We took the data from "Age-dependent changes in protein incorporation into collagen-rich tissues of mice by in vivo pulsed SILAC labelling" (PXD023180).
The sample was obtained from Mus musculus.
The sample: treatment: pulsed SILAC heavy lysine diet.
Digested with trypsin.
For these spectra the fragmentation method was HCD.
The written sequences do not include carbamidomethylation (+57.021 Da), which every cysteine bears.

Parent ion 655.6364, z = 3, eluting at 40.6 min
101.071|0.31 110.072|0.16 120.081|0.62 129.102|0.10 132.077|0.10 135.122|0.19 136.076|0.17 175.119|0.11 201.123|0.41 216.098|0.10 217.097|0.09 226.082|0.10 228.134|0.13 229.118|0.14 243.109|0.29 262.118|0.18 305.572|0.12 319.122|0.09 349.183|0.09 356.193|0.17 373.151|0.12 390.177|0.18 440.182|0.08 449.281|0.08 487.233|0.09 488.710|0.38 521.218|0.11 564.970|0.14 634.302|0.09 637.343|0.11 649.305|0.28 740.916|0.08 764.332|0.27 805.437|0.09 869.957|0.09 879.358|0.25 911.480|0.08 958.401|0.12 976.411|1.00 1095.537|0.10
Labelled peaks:
101.071,immonium Q
110.072,immonium H
120.081,immonium F
136.076,immonium Y
175.119,y1
228.134,LN internal
243.109,NQ internal
262.118,b2
349.183,y3
356.193,LNQ internal
373.151,b3-NH3
390.177,b3
440.182,y7(2+)
487.233,NQML internal
488.710,y8(2+)
521.218,b4
634.302,b5
649.305,y5
764.332,y6
879.358,y7
958.401,y8-H2O
976.411,y8
Leading candidate: FNQMLNQIPN[Deamidated]DYHSSR
Probability: 0.99
Also possible: none
Modifications: deamidation on N10
Chemical formula: C84H125N25O28S
Calculated monoisotopic mass: 1963.8847 Da
Share of listed intensity explained: 70%
Protein match: Collagen alpha-1(XII) chain (Col12a1, Q60847)
Protein positions: 2925-2940
Residues whose order the peaks leave open: F1-N2, N6-I8, Y12-H13